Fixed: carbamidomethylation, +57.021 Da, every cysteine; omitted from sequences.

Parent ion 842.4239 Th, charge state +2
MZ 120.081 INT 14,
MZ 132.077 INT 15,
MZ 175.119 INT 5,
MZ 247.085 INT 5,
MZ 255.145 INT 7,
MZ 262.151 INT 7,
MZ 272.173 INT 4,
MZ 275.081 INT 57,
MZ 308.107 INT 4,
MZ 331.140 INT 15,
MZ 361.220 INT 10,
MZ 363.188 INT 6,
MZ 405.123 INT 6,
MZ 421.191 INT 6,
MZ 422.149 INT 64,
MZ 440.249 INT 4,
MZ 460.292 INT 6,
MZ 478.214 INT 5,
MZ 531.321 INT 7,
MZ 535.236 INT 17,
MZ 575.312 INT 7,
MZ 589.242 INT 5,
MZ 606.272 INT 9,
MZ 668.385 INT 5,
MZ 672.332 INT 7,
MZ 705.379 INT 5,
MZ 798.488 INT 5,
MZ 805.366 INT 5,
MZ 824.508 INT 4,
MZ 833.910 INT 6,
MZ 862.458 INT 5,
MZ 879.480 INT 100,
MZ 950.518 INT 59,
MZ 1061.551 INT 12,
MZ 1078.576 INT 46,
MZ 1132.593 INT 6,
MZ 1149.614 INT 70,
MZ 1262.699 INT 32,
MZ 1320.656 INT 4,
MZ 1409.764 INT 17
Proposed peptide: NCFLAQAPNHAVVSR
Estimated confidence: 99%
Modified residues: only the fixed ones; Elemental formula: C72H114N24O21S; Explained intensity: 88%; Cleavages seen: 12 of 14; Order taken from the database: N1-C2, P8-N9
Ions assigned:
ion	m/z
F immonium	120.081
y1	175.119
a2	247.085
y2	262.151
b2	275.081
CF internal	308.107
y3	361.220
b3-17	405.123
CFL internal	421.191
b3	422.149
y4	460.292
y5	531.321
b4	535.236
y11(2+)	575.312
b5-17	589.242
b5	606.272
y6	668.385
b7	805.366
prec-17(2+)	833.910
y8-17	862.458
y8	879.480
y9	950.518
y10-17	1061.551
y10	1078.576
y11-17	1132.593
y11	1149.614
y12	1262.699
y13	1409.764

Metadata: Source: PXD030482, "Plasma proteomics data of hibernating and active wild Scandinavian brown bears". Biological source: Ursus arctos arctos. Sample conditions: material: blood plasma (EDTA); extract: 50K MWCO filter permeate. Digestion enzyme: trypsin. Acquired on Q Exactive HF with HCD.